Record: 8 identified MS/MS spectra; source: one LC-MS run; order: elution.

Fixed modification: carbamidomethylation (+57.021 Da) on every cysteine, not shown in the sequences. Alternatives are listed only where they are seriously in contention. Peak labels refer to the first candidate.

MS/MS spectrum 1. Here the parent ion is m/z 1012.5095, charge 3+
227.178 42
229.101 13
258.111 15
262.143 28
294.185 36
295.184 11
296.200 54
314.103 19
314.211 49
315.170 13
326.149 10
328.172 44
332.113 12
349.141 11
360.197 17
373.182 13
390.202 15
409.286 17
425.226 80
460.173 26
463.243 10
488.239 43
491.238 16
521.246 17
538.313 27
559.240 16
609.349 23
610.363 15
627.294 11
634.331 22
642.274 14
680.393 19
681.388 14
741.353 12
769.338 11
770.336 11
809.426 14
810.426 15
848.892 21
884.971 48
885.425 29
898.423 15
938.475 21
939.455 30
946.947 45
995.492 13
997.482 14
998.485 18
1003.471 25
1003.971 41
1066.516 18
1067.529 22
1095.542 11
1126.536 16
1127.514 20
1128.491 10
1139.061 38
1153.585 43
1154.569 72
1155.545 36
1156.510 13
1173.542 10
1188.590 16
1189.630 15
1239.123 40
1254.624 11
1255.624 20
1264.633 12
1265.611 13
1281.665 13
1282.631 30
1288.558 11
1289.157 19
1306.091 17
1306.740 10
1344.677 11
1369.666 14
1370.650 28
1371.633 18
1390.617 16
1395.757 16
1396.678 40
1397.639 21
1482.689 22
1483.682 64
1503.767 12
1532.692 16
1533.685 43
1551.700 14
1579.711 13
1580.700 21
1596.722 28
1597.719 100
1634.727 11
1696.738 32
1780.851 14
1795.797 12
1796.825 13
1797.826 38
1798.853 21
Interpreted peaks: 262.143 (y(2)), 314.103 (b(3)-H2O), 332.113 (b(3)), 460.173 (b(4)), 488.239 (y(4)), 559.240 (b(5)), 642.274 (b(6)-H2O), 741.353 (b(7)-H2O), 898.423 (y(8)-NH3), 1095.542 (y(20)^2+), 1139.061 (y(21)^2+), 1188.590 (y(22)^2+), 1239.123 (y(23)^2+), 1265.611 (b(24)-H2O^2+), 1397.639 (y(13)-NH3), 1533.685 (y(14)-H2O), 1551.700 (y(14))
Call: DSEQVTVSLQNLGIHAGAYHANLEPEDK (highly likely, 90%)
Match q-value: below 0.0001
Source protein: ATP-dependent DNA helicase Q1 (RECQL, P46063)

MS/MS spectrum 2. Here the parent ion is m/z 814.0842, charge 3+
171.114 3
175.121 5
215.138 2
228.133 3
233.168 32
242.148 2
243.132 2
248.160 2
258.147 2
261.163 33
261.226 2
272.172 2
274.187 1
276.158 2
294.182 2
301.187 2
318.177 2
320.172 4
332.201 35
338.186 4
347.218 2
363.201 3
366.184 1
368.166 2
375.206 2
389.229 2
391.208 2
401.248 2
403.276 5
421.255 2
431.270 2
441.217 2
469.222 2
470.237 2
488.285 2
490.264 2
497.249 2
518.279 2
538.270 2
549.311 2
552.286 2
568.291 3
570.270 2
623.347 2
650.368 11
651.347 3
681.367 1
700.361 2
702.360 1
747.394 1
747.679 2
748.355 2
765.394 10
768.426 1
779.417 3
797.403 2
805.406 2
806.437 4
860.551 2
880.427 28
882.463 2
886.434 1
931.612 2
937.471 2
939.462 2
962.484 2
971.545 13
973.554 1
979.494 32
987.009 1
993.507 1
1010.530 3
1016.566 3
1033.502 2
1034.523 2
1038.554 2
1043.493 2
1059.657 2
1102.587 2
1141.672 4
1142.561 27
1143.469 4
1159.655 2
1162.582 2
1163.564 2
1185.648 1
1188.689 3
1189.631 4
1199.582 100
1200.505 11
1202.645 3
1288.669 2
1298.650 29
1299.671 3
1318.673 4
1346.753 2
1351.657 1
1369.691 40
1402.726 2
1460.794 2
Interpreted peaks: 258.147 (y(2)-H2O), 276.158 (y(2)), 320.172 (b(3)-H2O), 338.186 (b(3)), 469.222 (b(4)), 470.237 (b(8)^2+), 497.249 (y(8)-NH3^2+), 518.279 (y(4)), 568.291 (b(5)), 681.367 (b(6)), 768.426 (y(6)), 880.427 (y(14)^2+), 882.463 (y(7)), 939.462 (b(8)), 993.507 (y(8)-NH3), 1010.530 (y(8)), 1043.493 (y(17)-NH3^2+)
Call: ISHMVIEEVNFMQNHLEIEK (highly likely, 90%)
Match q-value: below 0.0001
Source protein: Shootin-1 (SHTN1, A0MZ66)

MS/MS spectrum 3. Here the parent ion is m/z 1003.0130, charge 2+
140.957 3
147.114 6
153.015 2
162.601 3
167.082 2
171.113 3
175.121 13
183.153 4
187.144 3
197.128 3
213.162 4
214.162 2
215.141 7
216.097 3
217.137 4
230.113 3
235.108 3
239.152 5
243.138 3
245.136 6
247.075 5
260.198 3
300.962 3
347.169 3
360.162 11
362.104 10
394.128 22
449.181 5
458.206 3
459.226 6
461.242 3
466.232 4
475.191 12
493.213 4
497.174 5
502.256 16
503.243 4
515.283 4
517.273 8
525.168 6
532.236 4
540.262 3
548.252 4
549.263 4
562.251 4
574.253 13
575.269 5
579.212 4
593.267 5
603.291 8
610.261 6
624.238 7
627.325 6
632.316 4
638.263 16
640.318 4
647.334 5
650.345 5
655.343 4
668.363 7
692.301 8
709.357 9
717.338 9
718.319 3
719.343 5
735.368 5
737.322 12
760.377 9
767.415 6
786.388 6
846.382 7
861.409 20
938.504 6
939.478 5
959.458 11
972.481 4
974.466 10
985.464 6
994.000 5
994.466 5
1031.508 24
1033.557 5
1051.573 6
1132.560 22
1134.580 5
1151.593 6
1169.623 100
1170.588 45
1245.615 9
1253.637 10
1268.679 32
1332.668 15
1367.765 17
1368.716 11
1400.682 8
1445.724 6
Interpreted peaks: 147.114 (y(1)), 360.162 (internal-DML), 362.104 (internal-DDM), 394.128 (b(3)), 475.191 (internal-DDML), 497.174 (a(4)), 502.256 (y(4)), 525.168 (b(4)), 603.291 (y(5)), 610.261 (a(5)), 638.263 (b(5)), 668.363 (internal-PIIENT), 717.338 (y(6)), 737.322 (b(6)), 846.382 (y(7)), 959.458 (y(8)), 994.000 (precursor-H2O^2+), 994.466 (precursor-NH3^2+), 1151.593 (y(10)-H2O), 1169.623 (y(10)), 1268.679 (y(11)), 1367.765 (y(12))
Call: YDDMLVVPIIENTPEEK (almost certain, 99%)
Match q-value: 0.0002
Source protein: Methylthioribulose-1-phosphate dehydratase (APIP, Q96GX9)

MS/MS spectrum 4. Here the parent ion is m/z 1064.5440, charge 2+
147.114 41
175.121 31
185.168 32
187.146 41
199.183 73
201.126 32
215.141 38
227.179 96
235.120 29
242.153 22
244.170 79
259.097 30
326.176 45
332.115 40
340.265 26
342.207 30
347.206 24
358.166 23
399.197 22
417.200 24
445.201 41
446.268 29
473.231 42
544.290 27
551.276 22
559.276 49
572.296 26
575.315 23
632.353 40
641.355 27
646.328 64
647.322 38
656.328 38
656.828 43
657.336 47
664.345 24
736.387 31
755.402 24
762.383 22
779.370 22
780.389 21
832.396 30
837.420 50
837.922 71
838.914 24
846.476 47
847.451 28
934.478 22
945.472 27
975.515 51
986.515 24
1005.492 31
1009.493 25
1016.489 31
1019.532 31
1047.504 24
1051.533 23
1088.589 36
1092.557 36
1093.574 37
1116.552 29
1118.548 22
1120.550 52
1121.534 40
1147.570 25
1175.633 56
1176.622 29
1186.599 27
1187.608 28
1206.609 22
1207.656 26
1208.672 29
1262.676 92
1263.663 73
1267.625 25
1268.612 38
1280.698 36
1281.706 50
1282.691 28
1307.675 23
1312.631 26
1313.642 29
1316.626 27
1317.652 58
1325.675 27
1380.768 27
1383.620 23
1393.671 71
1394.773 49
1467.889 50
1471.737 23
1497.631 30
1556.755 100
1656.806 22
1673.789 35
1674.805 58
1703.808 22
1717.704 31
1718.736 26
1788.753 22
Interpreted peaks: 175.121 (y(1)), 187.146 (a(2)), 215.141 (b(2)), 326.176 (b(3)-H2O), 347.206 (y(3)), 446.268 (y(4)), 473.231 (b(4)), 572.296 (b(5)), 575.315 (y(5)), 846.476 (y(8)), 975.515 (y(9)), 1005.492 (y(18)-NH3^2+), 1088.589 (y(10)), 1175.633 (y(11)), 1262.676 (y(12)), 1556.755 (y(14))
Call: TIEEVYMSSIESLAEVTAR (almost certain, 99%)
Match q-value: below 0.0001
Source protein: Protein NOXP20 (FAM114A1, Q8IWE2)

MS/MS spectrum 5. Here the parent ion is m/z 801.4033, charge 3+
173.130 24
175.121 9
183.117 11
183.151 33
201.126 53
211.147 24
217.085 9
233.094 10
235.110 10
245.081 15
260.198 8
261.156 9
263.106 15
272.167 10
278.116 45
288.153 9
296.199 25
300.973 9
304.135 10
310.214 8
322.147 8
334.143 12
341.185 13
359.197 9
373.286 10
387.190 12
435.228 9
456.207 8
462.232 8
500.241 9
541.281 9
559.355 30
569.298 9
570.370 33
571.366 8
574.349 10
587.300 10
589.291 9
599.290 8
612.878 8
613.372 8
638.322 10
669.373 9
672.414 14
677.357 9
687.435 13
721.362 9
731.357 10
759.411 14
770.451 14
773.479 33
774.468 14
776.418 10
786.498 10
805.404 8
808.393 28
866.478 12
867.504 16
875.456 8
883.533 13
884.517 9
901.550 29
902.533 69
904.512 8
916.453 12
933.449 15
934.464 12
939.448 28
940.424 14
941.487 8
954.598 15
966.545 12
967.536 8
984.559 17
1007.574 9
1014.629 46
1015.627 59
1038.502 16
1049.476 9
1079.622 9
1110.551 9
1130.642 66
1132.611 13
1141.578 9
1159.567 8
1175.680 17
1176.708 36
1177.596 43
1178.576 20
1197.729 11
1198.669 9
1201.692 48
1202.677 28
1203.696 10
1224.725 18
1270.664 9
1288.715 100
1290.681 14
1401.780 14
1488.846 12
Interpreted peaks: 233.094 (b(2)-H2O), 304.135 (b(3)-H2O), 322.147 (b(3)), 435.228 (b(4)), 462.232 (y(3)), 677.357 (b(6)), 721.362 (y(6)), 776.418 (b(7)), 808.393 (y(7)), 939.448 (y(8)), 1038.502 (y(9))
Call: YSALIEVPDGFTAVMSASTWEK (highly likely, 90%)
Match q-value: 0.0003
Source protein: Aminopeptidase B (RNPEP, Q9H4A4)

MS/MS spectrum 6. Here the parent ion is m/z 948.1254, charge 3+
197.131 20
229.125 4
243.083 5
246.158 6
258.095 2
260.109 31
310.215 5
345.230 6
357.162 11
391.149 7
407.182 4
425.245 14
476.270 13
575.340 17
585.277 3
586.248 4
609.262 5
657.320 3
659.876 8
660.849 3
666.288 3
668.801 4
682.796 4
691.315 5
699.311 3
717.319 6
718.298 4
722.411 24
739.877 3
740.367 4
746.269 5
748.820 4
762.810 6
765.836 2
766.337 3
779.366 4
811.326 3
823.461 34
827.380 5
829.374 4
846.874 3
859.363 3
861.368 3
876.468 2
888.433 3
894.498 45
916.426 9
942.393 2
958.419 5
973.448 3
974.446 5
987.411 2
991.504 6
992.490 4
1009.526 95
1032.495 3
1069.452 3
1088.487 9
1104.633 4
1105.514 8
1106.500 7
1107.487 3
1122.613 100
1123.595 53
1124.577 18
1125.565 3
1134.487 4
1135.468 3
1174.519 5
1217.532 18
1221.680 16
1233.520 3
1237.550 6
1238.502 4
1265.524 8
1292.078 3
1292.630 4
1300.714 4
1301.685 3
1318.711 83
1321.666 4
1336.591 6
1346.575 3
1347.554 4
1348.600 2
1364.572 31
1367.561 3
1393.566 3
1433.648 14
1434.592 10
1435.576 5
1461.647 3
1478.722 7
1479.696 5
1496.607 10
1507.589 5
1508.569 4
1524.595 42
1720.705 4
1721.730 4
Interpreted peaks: 197.131 (internal-PV), 229.125 (y(2)-NH3), 243.083 (b(2)-NH3), 246.158 (y(2)), 258.095 (internal-CP), 260.109 (b(2)), 310.215 (internal-PVL), 345.230 (y(3)), 357.162 (internal-CPV), 391.149 (b(3)), 425.245 (internal-PVLD), 476.270 (y(4)), 575.340 (y(5)), 609.262 (b(10)^2+), 659.876 (y(12)^2+), 666.288 (b(5)), 682.796 (b(11)^2+), 722.411 (y(6)), 739.877 (y(13)^2+), 762.810 (b(12)^2+), 779.366 (b(6)), 811.326 (b(13)^2+), 823.461 (y(7)), 876.468 (y(8)-H2O), 888.433 (a(7)), 894.498 (y(8)), 916.426 (b(7)), 973.448 (b(8)), 991.504 (y(9)-H2O), 992.490 (y(9)-NH3), 1009.526 (y(9)), 1032.495 (y(18)^2+), 1088.487 (b(9)), 1122.613 (y(10)), 1134.487 (b(19)^2+), 1217.532 (b(10)), 1221.680 (y(11)), 1300.714 (y(12)-H2O), 1301.685 (y(12)-NH3), 1318.711 (y(12)), 1336.591 (a(11)), 1346.575 (b(11)-H2O), 1347.554 (b(11)-NH3), 1364.572 (b(11)), 1507.589 (b(12)-NH3), 1524.595 (b(12)), 1720.705 (b(14))
Call: MQMFQLHGDEFCPVLDATFVMVAR (almost certain, 99%)
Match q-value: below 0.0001
Source protein: Acyl-coenzyme A thioesterase 9, mitochondrial (ACOT9, Q9Y305)

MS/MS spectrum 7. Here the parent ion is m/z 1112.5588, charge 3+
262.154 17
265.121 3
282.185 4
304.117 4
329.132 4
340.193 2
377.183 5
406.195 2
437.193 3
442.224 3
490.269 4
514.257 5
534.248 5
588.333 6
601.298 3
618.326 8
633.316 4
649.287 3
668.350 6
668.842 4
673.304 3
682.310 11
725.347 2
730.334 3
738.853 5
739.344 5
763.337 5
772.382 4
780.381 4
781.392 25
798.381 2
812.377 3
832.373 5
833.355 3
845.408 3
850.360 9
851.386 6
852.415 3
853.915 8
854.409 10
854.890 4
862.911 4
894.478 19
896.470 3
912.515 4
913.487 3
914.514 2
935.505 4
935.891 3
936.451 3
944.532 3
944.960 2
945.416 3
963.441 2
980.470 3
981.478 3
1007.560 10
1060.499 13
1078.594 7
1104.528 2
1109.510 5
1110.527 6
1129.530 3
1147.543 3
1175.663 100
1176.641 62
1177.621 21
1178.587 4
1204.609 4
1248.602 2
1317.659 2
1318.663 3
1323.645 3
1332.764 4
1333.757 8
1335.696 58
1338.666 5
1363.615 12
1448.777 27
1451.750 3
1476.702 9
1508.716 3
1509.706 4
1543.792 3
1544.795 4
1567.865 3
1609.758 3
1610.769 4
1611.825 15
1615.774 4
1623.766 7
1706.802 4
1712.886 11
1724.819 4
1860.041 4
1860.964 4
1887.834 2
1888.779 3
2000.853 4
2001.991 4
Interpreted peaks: 262.154 (y(2)), 265.121 (internal-TY), 282.185 (internal-PAL), 304.117 (internal-STD), 329.132 (internal-CPA), 377.183 (y(3)), 437.193 (internal-YLC), 490.269 (y(4)), 514.257 (internal-PISTD), 534.248 (internal-YLCP), 588.333 (y(10)^2+), 601.298 (y(5)-NH3), 618.326 (y(5)), 649.287 (b(6)), 668.350 (y(11)^2+), 673.304 (b(13)-H2O^2+), 682.310 (b(13)^2+), 730.334 (b(14)-NH3^2+), 738.853 (b(14)^2+), 763.337 (b(7)), 781.392 (y(6)), 812.377 (b(15)^2+), 850.360 (b(8)), 853.915 (b(16)-H2O^2+), 854.409 (b(16)-NH3^2+), 862.911 (b(16)^2+), 894.478 (y(7)), 1007.560 (y(8)), 1060.499 (b(10)), 1078.594 (y(9)), 1129.530 (b(20)^2+), 1147.543 (b(11)), 1175.663 (y(10)), 1317.659 (y(11)-H2O), 1318.663 (y(11)-NH3), 1335.696 (y(11)), 1363.615 (b(13)), 1448.777 (y(12)), 1476.702 (b(14)), 1611.825 (y(13)), 1623.766 (b(15)), 1706.802 (b(16)-H2O), 1712.886 (y(14)), 1724.819 (b(16))
Call: YYGHGANSPISTDLFTYLCPALLYQIDSR (almost certain, 99%)
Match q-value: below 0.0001
Source protein: Zinc transporter ZIP10 (SLC39A10, Q9ULF5)

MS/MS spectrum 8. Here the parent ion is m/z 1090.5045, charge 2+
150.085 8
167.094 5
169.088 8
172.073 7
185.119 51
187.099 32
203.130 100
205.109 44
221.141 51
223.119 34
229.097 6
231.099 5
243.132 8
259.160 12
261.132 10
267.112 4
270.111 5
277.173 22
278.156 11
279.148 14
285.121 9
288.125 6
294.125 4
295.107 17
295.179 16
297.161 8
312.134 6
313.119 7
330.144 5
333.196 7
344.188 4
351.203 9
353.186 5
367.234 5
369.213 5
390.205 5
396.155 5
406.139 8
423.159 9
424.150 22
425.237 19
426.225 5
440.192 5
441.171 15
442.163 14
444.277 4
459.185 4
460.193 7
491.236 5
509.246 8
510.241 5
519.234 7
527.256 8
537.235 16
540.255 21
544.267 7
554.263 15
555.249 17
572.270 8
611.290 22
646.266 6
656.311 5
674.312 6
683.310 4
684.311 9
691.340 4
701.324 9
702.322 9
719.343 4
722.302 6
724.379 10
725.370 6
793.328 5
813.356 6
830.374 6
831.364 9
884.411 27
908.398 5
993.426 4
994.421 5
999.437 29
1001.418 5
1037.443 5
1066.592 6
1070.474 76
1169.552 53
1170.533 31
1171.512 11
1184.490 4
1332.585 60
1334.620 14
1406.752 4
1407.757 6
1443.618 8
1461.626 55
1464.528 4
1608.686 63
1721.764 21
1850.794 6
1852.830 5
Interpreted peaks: 172.073 (b(2)), 229.097 (b(3)), 231.099 (internal-TE), 261.132 (y(2)-NH3), 278.156 (y(2)), 312.134 (b(4)-H2O), 313.119 (b(4)-NH3), 330.144 (b(4)), 344.188 (internal-TEL), 390.205 (internal-ELF), 441.171 (b(5)-H2O), 442.163 (b(5)-NH3), 459.185 (b(5)), 460.193 (internal-ADCL), 540.255 (y(4)), 554.263 (b(6)-H2O), 555.249 (b(6)-NH3), 572.270 (b(6)), 611.290 (y(5)), 701.324 (b(7)-H2O), 702.322 (b(7)-NH3), 719.343 (b(7)), 724.379 (y(6)), 830.374 (b(8)-H2O), 831.364 (b(8)-NH3), 884.411 (y(7)), 993.426 (b(9)-H2O), 994.421 (b(9)-NH3), 999.437 (y(8)), 1070.474 (y(9)), 1169.552 (y(10)), 1332.585 (y(11)), 1443.618 (y(12)-H2O), 1461.626 (y(12))
Call: GNGTELFEYVADCLADFMK (almost certain, 99%)
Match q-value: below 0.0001
Source protein: Hexokinase HKDC1 (HKDC1, Q2TB90)

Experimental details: The sample was sourced from Homo sapiens. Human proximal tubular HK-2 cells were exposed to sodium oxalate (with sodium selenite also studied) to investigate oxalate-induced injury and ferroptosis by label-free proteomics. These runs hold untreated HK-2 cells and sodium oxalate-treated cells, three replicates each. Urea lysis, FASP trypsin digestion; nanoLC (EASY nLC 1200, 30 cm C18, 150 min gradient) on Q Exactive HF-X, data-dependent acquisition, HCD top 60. Experimental condition: strain: HK-2; material: cells. The proteins underwent trypsin digestion. Tandem mass spectra were obtained by HCD.